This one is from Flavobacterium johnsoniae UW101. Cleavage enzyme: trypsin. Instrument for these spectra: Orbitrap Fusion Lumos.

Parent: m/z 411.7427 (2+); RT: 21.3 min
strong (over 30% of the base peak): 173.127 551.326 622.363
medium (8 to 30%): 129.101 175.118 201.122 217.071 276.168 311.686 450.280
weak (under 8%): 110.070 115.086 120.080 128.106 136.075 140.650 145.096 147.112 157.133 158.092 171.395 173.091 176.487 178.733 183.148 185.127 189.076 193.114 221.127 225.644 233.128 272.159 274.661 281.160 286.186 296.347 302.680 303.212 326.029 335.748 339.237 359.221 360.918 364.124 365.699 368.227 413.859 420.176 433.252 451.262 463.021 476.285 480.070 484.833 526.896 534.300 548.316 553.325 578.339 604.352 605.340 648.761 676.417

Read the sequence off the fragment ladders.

For the precursor at m/z 411.7427 in charge state 2+, the neutral mass is 821.471 Da.

Stepping through the y ions from the C-terminus, beginning from water plus a proton (19.018):
y1 175.118: +156.100 = R
y2 303.212: +128.094 = K
y3 450.280: +147.068 = F
y4 551.326: +101.046 = T
y5 622.363: +71.037 = A
Whole peptide (MH+) minus the last y ion: 200.12 = a gap consistent with L/I + S, or T + V

b ladder from the N-terminus, baseline proton = 1.007:
b2 201.122: +200.115 = a gap consistent with L/I + S, or T + V
b3 272.159: +71.037 = A

These singly charged ions give only part of the sequence: [gap 200.115]ATFKR.

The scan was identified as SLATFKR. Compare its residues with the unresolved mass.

200.115 Da is SL, whose residues add up to 200.116.
Peptide mass: 821.476 Da (calculated).

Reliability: almost certain, 99%
Peak labels:
- 120.080: immonium F
- 145.096: int(AT-CO)
- 157.133: int(LA-CO)
- 158.092: y1-NH3
- 173.091: int(AT)
- 173.127: a2
- 175.118: y1
- 185.127: int(LA)
- 201.122: b2
- 272.159: b3
- 276.168: y4++
- 286.186: y2-NH3
- 302.680: y5-H2O++
- 303.212: y2
- 311.686: y5++
- 359.221: y6-H2O++
- 368.227: y6++
- 433.252: y3-NH3
- 450.280: y3
- 534.300: y4-NH3
- 551.326: y4
- 604.352: y5-H2O
- 605.340: y5-NH3
- 622.363: y5